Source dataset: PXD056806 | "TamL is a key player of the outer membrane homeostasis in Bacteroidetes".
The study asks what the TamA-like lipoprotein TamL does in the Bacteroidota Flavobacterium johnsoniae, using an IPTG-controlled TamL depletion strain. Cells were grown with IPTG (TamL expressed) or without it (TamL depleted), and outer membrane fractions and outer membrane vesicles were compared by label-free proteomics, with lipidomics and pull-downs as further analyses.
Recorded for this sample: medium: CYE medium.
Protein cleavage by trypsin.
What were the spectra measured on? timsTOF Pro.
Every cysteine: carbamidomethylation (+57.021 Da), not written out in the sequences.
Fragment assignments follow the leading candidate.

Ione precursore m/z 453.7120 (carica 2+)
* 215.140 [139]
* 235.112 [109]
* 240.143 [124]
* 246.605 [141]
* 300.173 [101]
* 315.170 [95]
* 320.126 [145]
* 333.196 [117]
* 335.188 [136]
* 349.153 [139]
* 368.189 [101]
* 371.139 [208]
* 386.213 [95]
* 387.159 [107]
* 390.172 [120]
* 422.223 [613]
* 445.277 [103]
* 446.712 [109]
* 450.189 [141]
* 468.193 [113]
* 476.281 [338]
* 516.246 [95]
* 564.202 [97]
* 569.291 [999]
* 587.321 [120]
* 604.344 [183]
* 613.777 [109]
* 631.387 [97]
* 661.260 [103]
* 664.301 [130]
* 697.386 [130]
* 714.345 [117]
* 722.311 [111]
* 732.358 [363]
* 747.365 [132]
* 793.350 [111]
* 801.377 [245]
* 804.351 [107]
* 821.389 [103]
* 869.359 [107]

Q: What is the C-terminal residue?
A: The residue is lysine (K).

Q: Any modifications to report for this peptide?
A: The answer is no.

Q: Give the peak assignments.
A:
335.19 y3 +STK
422.22 y4 +S
569.29 y5 +F
732.36 y6 +Y
714.35 y6-H2O
801.38 y7-H2O
320.13 b3-H2O

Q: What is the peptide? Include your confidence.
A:
  SSYFSSTK (99%)

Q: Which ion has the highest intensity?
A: m/z: 569.291 | Ion: y5 | Description: the last 5 residues (FSSTK), charge 1+

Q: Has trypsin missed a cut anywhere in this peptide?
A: Zero.

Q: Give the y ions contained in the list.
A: y3, y4, y5 and y6.

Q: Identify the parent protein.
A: T9SS C-terminal target domain-containing protein (SAMN05444388_108162, A0A1M6PPE8), residues 260 to 267; number of other genes with the same peptide: 1.